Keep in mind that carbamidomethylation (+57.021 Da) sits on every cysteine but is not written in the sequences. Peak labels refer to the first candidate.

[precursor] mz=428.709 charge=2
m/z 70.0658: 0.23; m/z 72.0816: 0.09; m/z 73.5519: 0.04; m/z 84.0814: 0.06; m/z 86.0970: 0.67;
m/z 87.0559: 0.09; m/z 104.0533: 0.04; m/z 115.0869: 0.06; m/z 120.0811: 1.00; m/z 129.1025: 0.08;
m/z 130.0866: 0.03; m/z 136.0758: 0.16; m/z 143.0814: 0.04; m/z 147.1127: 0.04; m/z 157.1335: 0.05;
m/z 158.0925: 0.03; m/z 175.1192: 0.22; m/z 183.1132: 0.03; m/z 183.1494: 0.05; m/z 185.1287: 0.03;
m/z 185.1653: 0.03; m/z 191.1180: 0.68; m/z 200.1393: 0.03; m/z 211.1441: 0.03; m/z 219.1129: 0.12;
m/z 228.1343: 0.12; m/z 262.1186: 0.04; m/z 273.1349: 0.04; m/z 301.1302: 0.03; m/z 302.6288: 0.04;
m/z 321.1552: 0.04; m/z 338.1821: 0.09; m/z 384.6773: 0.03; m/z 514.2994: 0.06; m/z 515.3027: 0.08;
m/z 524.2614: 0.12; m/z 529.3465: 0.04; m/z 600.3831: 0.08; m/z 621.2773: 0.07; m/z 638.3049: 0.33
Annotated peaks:
* 147.1127 = y1
* 524.2614 = y4
* 638.3049 = y5
* 219.1129 = b2
* 129.1025 = y1-H2O
* 130.0866 = y1-NH3
* 621.2773 = y5-NH3
* 191.1180 = a2
* 72.0816 = Imm-V
* 84.0814 = Imm-K-NH3
* 87.0559 = Imm-N
* 104.0533 = Imm-M
* 120.0811 = Imm-F
Leading candidate: FANMVM(+15.99)K
Posterior probability: 0.55
Alternatives: FANM(+15.99)VMK (confidence 0.25)
Neutral mass: 855.403 Da

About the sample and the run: Sample: Nematostella vectensis. The digestion used trypsin. Mass spectrometer: Q Exactive. Fragmentation method: HCD.